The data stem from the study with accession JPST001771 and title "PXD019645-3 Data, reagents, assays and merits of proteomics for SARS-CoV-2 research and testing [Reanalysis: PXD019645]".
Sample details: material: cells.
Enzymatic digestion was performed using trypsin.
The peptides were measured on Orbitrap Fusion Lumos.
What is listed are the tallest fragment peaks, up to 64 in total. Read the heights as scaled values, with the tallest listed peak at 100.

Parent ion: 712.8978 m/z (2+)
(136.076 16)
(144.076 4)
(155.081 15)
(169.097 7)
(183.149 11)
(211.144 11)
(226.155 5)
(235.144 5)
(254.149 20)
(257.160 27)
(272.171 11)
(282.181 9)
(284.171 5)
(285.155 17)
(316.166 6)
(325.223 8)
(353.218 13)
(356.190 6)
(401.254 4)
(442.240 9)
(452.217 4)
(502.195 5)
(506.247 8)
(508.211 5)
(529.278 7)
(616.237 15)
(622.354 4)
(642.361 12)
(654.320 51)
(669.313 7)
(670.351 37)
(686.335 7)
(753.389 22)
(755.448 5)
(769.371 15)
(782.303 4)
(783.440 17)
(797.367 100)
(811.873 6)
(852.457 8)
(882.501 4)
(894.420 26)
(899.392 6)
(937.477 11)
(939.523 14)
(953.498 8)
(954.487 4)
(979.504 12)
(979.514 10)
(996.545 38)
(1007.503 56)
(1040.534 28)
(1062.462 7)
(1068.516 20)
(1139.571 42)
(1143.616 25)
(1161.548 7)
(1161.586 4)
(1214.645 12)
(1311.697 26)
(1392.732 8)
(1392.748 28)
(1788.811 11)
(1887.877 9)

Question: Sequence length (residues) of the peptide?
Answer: 14 residues.

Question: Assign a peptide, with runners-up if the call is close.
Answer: LPAFGGVIPATEPR
Match confidence: 99%

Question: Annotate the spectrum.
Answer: {"996.55": "y10+", "670.35": "y6+", "1311.70": "y13+", "1143.62": "y11+", "783.44": "y7+", "939.52": "y9+", "642.36": "b7+", "1214.65": "y12+", "183.15": "a2+", "272.17": "y2+", "211.14": "b2+", "979.51": "y10-NH3+", "282.18": "b3+", "529.28": "internal PAFGGV", "316.17": "internal PAF", "755.45": "b8+", "882.50": "y8+"}